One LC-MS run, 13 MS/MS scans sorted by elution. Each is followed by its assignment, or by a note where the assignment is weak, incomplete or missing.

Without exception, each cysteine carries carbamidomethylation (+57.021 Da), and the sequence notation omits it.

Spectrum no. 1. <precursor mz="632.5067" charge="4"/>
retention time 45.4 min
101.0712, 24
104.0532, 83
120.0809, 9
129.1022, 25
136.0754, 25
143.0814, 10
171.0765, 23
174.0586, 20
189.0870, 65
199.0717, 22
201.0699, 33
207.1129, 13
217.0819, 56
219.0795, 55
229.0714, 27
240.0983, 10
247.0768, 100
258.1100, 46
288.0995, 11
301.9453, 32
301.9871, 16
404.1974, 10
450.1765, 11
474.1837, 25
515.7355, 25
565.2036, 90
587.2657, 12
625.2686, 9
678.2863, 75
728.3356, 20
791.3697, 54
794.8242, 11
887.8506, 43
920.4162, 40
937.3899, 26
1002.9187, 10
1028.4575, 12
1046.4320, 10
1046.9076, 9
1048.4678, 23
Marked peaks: 404.1974 y3 +PCK, 794.8242 y13 2+, 887.8506 y15 2+ +GE, 937.3899 y16 2+ +V, 625.2686 y16 3+, 1002.9187 y17 2+ +M, 1046.4320 y18 2+ +S, 247.0768 b2 +MD, 129.1022 y1-H2O, 219.0795 a2, 104.0532 immonium M
Best hit: MDTSSMVGESHEEDNEGMRPCK isolated at M+1 - 0.90
Formula: C97H156N30O41S4

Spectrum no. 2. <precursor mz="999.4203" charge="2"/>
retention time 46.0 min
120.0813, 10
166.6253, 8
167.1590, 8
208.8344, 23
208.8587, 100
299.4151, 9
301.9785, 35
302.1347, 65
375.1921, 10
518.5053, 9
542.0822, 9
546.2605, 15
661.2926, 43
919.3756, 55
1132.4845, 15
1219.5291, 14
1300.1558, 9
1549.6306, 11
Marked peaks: 375.1921 y4, 546.2605 y6 +GN, 661.2926 y7 +N(+0.98), 919.3756 y9 +EE, 1132.4845 y11 +NV, 1219.5291 y12 +S, 1549.6306 y15 +SDQ, 302.1347 b3 +SDV, 120.0813 immonium F
Best hit: SDVFSDQSNVEEN(+0.98)GNGNGK - 0.85; else none of these - 0.15
Formula: C79H120N24O37

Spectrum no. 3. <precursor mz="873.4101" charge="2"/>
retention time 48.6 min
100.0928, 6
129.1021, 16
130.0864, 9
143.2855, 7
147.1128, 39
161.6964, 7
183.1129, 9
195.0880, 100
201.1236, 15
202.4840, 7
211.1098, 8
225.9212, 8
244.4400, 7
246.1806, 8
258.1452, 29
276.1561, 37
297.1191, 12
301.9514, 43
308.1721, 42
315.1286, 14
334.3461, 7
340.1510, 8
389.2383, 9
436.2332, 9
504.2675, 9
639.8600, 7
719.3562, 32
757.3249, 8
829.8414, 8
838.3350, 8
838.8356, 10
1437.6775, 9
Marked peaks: 147.1128 y1 +K, 246.1806 y2 +V, 504.2675 y4 +EE, 195.0880 b2 +GH, 308.1721 b3 +I, 436.2332 b4 +Q, 129.1021 y1-H2O, 130.0864 y1-NH3
Best hit: GHIQTEDDM(+15.99)VVEEVK isolated at M+1 - 0.90
Formula: C72H117N19O29S

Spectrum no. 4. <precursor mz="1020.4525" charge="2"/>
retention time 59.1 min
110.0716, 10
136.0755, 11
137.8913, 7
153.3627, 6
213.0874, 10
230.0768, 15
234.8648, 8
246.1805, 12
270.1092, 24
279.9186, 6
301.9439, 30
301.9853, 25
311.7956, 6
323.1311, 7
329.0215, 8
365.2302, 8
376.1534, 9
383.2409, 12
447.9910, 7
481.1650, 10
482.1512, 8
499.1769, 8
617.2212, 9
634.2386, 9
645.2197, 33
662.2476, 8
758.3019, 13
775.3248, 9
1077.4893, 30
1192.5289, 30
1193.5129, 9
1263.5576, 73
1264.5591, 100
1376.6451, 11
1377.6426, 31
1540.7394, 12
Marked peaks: 246.1805 y2 +VK, 383.2409 y3 +H, 1077.4893 y10, 1192.5289 y11 +D, 1263.5576 y12 +A, 1376.6451 y13 +I, 230.0768 b2 +ND, 499.1769 b5 +GPD, 662.2476 b6 +Y, 775.3248 b7 +I, 365.2302 y3-H2O, 481.1650 b5-H2O, 482.1512 b5-NH3, 645.2197 b6-NH3, 758.3019 b7-NH3, 213.0874 internal PD, 270.1092 internal DGP, 110.0716 immonium H, 136.0755 immonium Y, 1264.5591 y12 iso1, 1377.6426 y13 iso1
Best hit: NDGPDYIADNDSSGSFHVK isolated at M+2 - 0.90
Formula: C86H124N24O34

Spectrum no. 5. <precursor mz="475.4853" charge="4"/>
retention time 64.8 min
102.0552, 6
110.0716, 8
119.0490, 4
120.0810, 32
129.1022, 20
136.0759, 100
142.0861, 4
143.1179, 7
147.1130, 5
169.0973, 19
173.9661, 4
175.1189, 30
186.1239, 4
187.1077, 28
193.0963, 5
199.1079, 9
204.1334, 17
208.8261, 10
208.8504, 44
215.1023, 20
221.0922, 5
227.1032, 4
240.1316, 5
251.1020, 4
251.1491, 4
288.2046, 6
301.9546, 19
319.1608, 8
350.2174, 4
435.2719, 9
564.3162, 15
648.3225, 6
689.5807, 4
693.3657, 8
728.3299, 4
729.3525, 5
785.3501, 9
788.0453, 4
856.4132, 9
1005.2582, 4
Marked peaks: 175.1189 y1 +R, 288.2046 y2 +L, 435.2719 y3 +F, 564.3162 y4 +E, 693.3657 y5 +E, 856.4132 y6 +Y, 215.1023 b2 +VD, 187.1077 a2, 199.1079 internal PE-CO, 227.1032 internal PE, 102.0552 immonium E, 120.0810 immonium F, 136.0759 immonium Y
Best hit: VDPEKTDKEYEEFLR isolated at M+1 - 0.99
Formula: C84H128N20O30

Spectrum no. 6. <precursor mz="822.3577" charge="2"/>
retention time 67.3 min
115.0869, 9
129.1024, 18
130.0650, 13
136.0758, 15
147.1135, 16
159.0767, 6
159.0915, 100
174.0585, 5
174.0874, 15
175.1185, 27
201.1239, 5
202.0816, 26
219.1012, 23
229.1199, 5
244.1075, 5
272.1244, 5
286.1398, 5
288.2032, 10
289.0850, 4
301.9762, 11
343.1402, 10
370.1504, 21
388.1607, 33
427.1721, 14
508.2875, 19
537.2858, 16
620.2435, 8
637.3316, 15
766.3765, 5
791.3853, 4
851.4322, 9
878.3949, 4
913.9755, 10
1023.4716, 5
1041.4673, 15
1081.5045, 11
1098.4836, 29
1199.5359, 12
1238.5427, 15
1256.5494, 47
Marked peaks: 175.1185 y1 +R, 288.2032 y2 +I, 508.2875 y4 +GY, 637.3316 y5 +E, 766.3765 y6 +E, 1041.4673 y8 +W(+31.99)G, 1098.4836 y9 +G, 1199.5359 y10 +T, 1256.5494 y11 +G, 202.0816 b2 +NS, 388.1607 b3 +W, 1238.5427 y11-H2O, 370.1504 b3-H2O, 427.1721 b4-H2O, 174.0874 a2, 159.0767 internal GT, 244.1075 internal WG, 136.0758 immonium Y, 159.0915 immonium W
Best hit: NSWGTGW(+31.99)GEEGYIR - 0.85; else none of these - 0.15
Formula: C72H98N20O25

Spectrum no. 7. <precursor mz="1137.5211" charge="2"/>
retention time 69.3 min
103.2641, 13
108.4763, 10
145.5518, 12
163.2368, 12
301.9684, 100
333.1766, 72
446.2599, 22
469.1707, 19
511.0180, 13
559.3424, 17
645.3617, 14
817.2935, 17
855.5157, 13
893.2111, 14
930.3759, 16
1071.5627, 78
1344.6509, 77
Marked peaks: 333.1766 y3 +ADK, 446.2599 y4 +I, 559.3424 y5 +L, 1071.5627 y10, 1344.6509 y13 +GSE, 817.2935 b8, 930.3759 b9 +I, 469.1707 b5-NH3
Best hit: N(+0.98)AGNQTDDIGSEPQTDALIADK - 0.60; else NAGN(+0.98)QTDDIGSEPQTDALIADK - 0.20; else NAGNQ(+0.98)TDDIGSEPQTDALIADK - 0.05

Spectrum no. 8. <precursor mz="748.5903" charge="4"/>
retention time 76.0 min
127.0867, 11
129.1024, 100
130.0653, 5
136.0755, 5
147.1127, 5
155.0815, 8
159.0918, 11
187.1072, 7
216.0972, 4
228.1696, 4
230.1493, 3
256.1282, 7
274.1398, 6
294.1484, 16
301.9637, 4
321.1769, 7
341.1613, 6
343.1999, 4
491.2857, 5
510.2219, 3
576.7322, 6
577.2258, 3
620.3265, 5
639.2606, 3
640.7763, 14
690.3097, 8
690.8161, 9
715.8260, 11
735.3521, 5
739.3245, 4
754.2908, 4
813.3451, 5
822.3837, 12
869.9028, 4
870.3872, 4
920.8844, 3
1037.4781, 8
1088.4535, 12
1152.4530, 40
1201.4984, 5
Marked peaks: 147.1127 y1 +K, 321.1769 y3 +SS, 491.2857 y5 +AV, 620.3265 y6 +E, 735.3521 y7 +D, 822.3837 y8 +S, 1037.4781 y10 +SQ, 155.0815 b2 +GP, 341.1613 b3 +W, 920.8844 b15 2+, 129.1024 y1-H2O, 127.0867 a2, 256.1282 internal VSS-H2O, 274.1398 internal VSS, 159.0918 immonium W
Best hit: GPWMEDSHELKPCWSISQSDEAVSSK isolated at M+1 - 0.90
Formula: C128H192N34O45S2

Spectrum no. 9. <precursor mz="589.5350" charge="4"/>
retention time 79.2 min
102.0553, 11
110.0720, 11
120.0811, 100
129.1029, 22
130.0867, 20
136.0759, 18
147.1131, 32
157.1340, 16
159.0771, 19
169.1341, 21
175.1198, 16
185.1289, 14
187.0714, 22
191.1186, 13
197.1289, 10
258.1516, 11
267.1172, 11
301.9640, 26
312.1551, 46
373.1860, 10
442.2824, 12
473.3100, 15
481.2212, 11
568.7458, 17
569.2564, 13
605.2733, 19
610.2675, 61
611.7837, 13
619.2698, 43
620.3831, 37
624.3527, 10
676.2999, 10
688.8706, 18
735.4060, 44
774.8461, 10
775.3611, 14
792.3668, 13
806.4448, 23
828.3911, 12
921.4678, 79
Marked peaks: 147.1131 y1 +K, 473.3100 y4 +NLV, 620.3831 y5 +F, 735.4060 y6 +D, 806.4448 y7 +A, 921.4678 y8 +D, 258.1516 b2 +TR, 373.1860 b3 +D, 568.7458 b9 2+, 619.2698 b10 2+ +T, 774.8461 b13 2+ +PVD, 129.1029 y1-H2O, 130.0867 y1-NH3, 610.2675 b10-H2O 2+, 159.0771 internal DA-CO, 169.1341 internal PV-CO, 187.0714 internal DA, 197.1289 internal PV, 312.1551 internal PVD, 102.0553 immonium E, 120.0811 immonium F
Best hit: TRDEKDDEFTPVDADFNLVK isolated at M+1 - 0.99
Formula: C102H156N26O38

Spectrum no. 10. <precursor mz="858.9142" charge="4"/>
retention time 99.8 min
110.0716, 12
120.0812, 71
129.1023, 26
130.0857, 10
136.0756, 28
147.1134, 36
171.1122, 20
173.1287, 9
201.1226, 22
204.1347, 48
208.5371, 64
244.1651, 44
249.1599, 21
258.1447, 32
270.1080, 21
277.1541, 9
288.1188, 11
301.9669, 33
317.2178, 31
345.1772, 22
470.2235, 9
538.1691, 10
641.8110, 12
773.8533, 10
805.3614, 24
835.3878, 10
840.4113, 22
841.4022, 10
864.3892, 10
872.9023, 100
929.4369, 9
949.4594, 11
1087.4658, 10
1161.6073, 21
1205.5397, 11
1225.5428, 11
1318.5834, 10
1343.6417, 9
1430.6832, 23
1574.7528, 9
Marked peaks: 147.1134 y1 +K, 244.1651 y2 +P, 805.3614 y6, 1205.5397 y10, 773.8533 y13 2+ +VNQ, 872.9023 y15 2+ +PT, 929.4369 y16 2+ +I, 258.1447 b3 +SGL, 345.1772 b4 +S, 1574.7528 b15, 129.1023 y1-H2O, 130.0857 y1-NH3, 864.3892 y15-NH3 2+, 171.1122 internal GL, 173.1287 internal LS-CO, 201.1226 internal LS, 110.0716 immonium H, 120.0812 immonium F, 136.0756 immonium Y
Best hit: SGLSGLSSHPFIDEFIPTVNQDDGICYTHPK isolated at M+1 - 0.90
Formula: C152H227N39O50S

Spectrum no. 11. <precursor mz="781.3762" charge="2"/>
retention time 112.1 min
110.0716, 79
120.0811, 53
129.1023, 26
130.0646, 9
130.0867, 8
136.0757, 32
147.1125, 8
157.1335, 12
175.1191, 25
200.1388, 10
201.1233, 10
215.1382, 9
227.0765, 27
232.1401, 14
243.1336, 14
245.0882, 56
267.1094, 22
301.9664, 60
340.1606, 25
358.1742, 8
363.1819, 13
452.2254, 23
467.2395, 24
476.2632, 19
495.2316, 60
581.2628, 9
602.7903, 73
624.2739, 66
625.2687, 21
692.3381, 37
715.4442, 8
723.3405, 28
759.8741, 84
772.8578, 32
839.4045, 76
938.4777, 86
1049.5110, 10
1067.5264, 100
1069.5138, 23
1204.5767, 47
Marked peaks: 175.1191 y1 +R, 232.1401 y2 +G, 363.1819 y3 +M, 476.2632 y4 +L, 692.3381 y6 +SE, 839.4045 y7 +F, 938.4777 y8 +V, 1067.5264 y9 +E, 1204.5767 y10 +H, 602.7903 y10 2+, 245.0882 b3 +(+43.01)-GGS, 358.1742 b4 +L, 495.2316 b5 +H, 624.2739 b6 +E, 723.3405 b7 +V, 1049.5110 y9-H2O, 227.0765 b3-H2O, 340.1606 b4-H2O, 467.2395 a5, 772.8578 precursor-NH3 2+, 201.1233 internal SL, 215.1382 internal EL-CO, 243.1336 internal EL, 267.1094 internal HE, 110.0716 immonium H, 120.0811 immonium F
Best hit: (+43.01)-GGSLHEVFSELMGR - 0.90
Formula: C66H104N20O22S

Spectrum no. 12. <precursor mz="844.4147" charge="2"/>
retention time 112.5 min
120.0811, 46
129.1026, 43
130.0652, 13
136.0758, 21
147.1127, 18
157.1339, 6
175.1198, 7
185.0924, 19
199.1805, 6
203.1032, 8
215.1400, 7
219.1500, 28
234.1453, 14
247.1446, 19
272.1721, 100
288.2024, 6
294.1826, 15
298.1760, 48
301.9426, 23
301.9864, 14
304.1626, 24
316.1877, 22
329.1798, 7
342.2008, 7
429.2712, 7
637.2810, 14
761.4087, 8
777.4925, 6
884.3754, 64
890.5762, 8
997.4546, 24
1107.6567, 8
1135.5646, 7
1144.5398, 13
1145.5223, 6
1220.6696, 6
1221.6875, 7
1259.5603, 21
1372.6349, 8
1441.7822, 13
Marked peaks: 147.1127 y1 +K, 234.1453 y2 +S, 637.2810 y6, 884.3754 y8 +GW(+3.99), 997.4546 y9 +I, 1144.5398 y10 +F, 1259.5603 y11 +D, 1372.6349 y12 +L, 203.1032 b2 +TT, 316.1877 b3 +L, 429.2712 b4 +L, 129.1026 y1-H2O, 185.0924 b2-H2O, 298.1760 b3-H2O, 215.1400 internal TL, 342.2008 internal LLD, 120.0811 immonium F
Best hit: TTLLDFIGW(+3.99)SDNSSK - 0.90
Formula: C74H114N18O27

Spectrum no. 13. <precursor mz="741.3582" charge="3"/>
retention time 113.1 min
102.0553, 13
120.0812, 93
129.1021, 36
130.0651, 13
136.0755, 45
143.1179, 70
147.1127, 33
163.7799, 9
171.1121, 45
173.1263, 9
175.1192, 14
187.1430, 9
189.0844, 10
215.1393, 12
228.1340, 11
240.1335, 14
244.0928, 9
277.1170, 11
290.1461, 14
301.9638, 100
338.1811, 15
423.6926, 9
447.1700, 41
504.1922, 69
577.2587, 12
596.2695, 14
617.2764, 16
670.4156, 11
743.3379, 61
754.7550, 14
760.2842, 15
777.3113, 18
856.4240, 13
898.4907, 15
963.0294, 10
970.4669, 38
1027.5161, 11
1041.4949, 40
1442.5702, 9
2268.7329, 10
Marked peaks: 175.1192 y1 +R, 338.1811 y2 +Y, 596.2695 y4 +EE, 743.3379 y5 +F, 856.4240 y6 +L, 970.4669 y7 +N, 1041.4949 y8 +A, 240.1335 b2-H2O, 102.0553 a1, 120.0812 immonium F, 136.0755 immonium Y
Best hit: EKLIFECM(+15.99)IANLFEEYR isolated at M+1 - 0.90
Formula: C100H153N23O30S2

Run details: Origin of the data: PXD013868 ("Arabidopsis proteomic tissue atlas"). Organism(s): Arabidopsis thaliana. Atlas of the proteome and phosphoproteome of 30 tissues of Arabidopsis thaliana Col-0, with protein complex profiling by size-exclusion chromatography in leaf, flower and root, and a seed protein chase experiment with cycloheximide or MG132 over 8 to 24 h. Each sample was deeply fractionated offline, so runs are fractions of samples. Cleavage enzyme: trypsin. Spectra were acquired by HCD fragmentation; the instrument was Q Exactive HF.